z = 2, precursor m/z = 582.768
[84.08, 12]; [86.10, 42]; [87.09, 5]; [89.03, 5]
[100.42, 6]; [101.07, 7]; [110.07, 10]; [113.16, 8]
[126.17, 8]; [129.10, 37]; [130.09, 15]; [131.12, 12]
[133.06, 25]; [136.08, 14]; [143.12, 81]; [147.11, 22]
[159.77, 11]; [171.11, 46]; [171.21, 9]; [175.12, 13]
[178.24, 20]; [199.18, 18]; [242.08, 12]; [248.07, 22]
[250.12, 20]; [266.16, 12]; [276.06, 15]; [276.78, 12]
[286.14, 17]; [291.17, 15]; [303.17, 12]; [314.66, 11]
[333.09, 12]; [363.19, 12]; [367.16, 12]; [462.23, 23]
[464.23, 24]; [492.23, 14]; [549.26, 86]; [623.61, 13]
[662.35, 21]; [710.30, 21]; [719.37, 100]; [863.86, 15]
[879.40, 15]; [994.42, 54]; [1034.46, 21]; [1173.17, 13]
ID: GLDC(cam)GISGNSGK
Posterior probability: 99%
Competing matches: n/a
Modifications: carbamidomethylation on C4; Chemical formula: C45H77N15O19S; Calculated mass: 1163.5241 Da; Matched intensity: 62%; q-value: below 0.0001; Precursor neutral mass: 1163.521 Da; Order not fixed by the main ion series: G1-L2, G8-N9, S10-G11
Interpreted peaks: 84.08 = imm. K-17 | 86.10 = imm. L/I | 129.10 = y1-18 | 130.09 = y1-17 | 143.12 = a2 | 147.11 = y1 | 171.11 = b2 | 248.07 = DC(cam)-28 internal | 276.06 = DC(cam) internal | 286.14 = b3 | 291.17 = y3 | 333.09 = DC(cam)G internal | 462.23 = y5 | 549.26 = y6 | 662.35 = y7 | 719.37 = y8 | 879.40 = y9 | 994.42 = y10

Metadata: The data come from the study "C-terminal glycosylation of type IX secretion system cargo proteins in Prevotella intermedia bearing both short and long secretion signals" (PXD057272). Species sampled: Prevotella intermedia ATCC 25611 = DSM 20706. Experimental condition: strain: ATCC 25611; medium: brain-heart infusion and tryptic soy broth with hemin, vitamin K and cysteine; time: 24 h growth. The sample was digested using trypsin. The mass spectrometer used for acquisition was Orbitrap Fusion Lumos.